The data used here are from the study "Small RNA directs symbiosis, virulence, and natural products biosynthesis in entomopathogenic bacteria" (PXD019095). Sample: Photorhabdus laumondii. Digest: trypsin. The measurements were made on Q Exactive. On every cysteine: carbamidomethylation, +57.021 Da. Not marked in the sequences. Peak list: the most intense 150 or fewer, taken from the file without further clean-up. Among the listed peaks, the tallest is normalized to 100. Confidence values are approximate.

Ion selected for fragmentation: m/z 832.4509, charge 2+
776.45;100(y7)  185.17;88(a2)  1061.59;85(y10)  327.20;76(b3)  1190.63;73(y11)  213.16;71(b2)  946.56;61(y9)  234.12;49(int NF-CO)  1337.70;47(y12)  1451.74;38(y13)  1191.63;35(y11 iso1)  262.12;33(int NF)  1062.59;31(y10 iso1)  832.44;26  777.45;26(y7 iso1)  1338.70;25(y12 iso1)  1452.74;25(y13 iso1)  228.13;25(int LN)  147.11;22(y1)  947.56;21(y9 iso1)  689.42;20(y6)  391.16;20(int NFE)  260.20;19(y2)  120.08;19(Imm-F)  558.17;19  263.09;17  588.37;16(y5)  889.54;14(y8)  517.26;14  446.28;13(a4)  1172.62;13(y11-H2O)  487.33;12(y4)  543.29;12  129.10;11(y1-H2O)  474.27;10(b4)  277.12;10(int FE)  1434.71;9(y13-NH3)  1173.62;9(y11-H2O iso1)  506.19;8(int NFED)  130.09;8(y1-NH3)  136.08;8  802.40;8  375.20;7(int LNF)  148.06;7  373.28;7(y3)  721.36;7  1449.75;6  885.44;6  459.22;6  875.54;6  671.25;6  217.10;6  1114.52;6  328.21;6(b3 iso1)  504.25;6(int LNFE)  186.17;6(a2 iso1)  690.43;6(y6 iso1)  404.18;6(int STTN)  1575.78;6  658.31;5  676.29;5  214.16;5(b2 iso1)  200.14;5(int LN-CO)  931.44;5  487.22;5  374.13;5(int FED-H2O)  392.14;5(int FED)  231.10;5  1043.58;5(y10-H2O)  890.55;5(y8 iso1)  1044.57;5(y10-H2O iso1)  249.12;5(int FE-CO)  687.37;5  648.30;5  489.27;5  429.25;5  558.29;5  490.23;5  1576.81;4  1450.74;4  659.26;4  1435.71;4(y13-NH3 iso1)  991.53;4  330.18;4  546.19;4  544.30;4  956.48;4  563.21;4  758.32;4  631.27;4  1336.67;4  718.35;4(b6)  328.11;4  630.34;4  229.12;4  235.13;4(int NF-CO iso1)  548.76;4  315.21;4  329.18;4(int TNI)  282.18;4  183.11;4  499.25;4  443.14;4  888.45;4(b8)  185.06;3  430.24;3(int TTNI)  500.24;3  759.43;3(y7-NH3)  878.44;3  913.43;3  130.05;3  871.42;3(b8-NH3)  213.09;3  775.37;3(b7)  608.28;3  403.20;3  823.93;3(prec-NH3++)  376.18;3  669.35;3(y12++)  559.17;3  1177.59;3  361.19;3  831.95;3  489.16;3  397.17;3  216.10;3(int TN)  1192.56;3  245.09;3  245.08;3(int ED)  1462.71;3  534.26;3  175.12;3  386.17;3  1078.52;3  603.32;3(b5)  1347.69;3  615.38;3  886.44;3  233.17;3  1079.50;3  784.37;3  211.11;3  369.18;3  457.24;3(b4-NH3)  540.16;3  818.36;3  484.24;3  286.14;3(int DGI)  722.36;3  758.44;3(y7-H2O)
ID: VLNFEDGISTTNIIK
Probability: 99%
Modified residues: none
Elemental formula: C74H122N18O25
Theoretical neutral mass: 1662.8829 Da
Bonds covered: 13 of 14
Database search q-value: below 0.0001
Species: Photorhabdus laumondii